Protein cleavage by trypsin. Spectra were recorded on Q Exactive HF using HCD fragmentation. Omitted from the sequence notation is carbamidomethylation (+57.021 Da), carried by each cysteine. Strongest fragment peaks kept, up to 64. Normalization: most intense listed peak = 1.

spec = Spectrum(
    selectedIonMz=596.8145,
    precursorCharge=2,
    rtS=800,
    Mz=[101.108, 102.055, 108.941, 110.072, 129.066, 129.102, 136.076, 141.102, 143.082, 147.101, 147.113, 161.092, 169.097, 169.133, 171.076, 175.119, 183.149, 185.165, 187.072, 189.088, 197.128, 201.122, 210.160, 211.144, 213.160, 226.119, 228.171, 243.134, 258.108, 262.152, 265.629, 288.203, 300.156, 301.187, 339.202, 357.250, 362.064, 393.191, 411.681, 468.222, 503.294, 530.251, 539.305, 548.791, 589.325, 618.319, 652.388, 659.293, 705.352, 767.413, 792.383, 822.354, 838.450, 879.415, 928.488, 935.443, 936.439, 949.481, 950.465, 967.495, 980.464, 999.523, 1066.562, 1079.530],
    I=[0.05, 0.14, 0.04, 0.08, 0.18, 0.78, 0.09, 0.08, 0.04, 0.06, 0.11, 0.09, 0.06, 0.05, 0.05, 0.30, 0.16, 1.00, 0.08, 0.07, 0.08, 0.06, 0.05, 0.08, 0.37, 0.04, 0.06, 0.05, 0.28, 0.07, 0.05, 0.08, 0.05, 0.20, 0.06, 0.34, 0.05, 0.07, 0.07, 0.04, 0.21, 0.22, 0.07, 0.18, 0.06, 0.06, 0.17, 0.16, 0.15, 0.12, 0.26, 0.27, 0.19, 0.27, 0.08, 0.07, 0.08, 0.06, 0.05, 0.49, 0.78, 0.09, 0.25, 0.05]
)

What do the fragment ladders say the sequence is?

Precursor: m/z 596.8145; charge: 2+; neutral mass: 1191.614 Da.

y ladder, starting at 19.018 for water plus a proton, read from the C-terminus:
y1 175.119: +156.101 = R
y2 288.203: +113.084 = L/I
y4 503.294: +215.091 = a gap that fits N + T, or Q + S (order open)
y5 618.319: +115.025 = D
y6 705.352: +87.033 = S
y7 792.383: +87.031 = S
y8 879.415: +87.032 = S
y9 980.464: +101.049 = T
y10 1079.530: +99.066 = V
Delta mass, final y ion to intact peptide (MH+): 113.09 = L/I

What the steps support is LVTSSSD[215.091]LR; they leave the rest open. Read L as L or I.

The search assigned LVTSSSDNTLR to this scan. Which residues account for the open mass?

NT weighs 215.091, for the gap of 215.091.
Its calculated mass is 1191.610 Da, and the precursor gives 1191.614.

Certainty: confident, 99%
Labelled peaks: 175.12 = y1; 185.17 = a2; 213.16 = b2; 288.20 = y2; 503.29 = y4; 618.32 = y5; 705.35 = y6; 792.38 = y7; 879.42 = y8; 980.46 = y9; 1079.53 = y10